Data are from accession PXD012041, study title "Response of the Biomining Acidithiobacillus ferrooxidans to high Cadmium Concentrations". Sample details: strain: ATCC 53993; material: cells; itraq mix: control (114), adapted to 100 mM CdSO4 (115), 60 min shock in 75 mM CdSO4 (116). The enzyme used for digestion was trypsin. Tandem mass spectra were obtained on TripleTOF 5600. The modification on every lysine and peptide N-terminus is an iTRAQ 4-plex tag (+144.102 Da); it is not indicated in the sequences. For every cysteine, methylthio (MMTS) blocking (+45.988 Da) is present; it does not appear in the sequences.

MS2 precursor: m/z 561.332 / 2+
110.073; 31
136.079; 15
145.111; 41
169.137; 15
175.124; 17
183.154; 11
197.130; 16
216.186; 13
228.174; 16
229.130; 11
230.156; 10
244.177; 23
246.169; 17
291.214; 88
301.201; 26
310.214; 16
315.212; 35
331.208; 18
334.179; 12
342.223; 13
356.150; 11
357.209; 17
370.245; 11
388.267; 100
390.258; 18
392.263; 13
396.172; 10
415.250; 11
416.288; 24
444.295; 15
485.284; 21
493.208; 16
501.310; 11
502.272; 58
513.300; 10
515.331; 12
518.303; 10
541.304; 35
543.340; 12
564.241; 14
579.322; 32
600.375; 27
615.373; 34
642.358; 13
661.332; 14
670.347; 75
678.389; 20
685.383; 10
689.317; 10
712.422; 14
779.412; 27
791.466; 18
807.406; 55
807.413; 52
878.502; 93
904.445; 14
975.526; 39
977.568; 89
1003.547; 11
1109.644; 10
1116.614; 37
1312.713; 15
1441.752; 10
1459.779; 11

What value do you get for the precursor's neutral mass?
Neutral mass = 2 × (m/z − 1.00728) = 1120.649 Da.

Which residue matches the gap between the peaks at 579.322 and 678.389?
For a gap of 99.067, the match is valine (V), with residue mass 99.068.

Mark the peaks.
579.322 = y5, 678.389 = y6, 791.466 = y7, 878.502 = y8, 244.177 = b1, 331.208 = b2, 444.295 = b3, 600.375 = b5, 229.130 = y2-NH3, 216.186 = a1

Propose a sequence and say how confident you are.
VSLVGYLAR, 99%

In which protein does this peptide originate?
DUF5666 domain-containing protein (DN052_04605, A0A2W1KIV9), residues 291 to 299 (other genes whose proteins hold it: 1).

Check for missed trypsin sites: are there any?
Missed cleavages: none.

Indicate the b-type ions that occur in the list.
b1, b2, b3 and b5.